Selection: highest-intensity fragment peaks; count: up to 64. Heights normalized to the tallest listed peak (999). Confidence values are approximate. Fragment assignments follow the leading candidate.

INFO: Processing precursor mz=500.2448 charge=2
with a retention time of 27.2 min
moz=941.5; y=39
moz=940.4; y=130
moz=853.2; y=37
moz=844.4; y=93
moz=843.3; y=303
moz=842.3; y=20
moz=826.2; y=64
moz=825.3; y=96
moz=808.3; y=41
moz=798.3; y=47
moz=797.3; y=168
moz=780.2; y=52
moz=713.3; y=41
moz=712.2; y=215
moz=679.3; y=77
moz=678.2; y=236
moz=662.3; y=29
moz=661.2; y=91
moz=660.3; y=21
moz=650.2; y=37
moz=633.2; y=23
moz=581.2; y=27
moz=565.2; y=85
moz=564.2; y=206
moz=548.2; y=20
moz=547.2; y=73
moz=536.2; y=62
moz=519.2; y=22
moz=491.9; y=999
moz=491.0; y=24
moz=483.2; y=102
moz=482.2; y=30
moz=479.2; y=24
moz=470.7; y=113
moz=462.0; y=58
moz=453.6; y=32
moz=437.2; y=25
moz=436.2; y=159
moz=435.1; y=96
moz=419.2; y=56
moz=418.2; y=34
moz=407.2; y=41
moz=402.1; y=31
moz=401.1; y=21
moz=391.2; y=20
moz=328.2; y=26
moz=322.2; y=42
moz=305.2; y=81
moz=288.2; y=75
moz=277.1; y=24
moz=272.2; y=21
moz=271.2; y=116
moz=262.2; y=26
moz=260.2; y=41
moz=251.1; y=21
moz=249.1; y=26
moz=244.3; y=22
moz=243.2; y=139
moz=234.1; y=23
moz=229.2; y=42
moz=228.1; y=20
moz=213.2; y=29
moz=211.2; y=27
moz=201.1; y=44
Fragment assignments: 322.2 [y2] | 436.2 [y3] | 565.2 [y4] | 712.2 [y5] | 843.3 [y6] | 288.2 [b2] | 435.1 [b3] | 564.2 [b4] | 678.2 [b5] | 825.3 [b6] | 660.3 [b5-H2O] | 661.2 [b5-NH3] | 808.3 [b6-NH3] | 407.2 [a3] | 536.2 [a4] | 650.2 [a5] | 797.3 [a6] | 437.2 [y3 isotope] | 662.3 [b5-NH3 isotope] | 679.3 [b5 isotope] | 713.3 [y5 isotope] | 844.4 [y6 isotope]
Best hit: RMFENFR
Probability: 0.99
Modifications: none | Molecular formula: C44H66N14O11S | Monoisotopic mass: 998.4756 Da | Explained intensity: 44% | Bonds covered: 6 of 6 | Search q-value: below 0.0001 | Neutral mass: 998.475 Da

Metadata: The sample was prepared from Bacillus subtilis subsp. subtilis NCIB 3610 = ATCC 6051 = DSM 10. Recorded for this sample: strain: NCIB 3610; material: pellicle biofilm cells; time: 28 h. Peptides were generated by digestion with trypsin. Tandem mass spectra were obtained by HCD. Expect fragment mass errors of up to 0.5 m/z.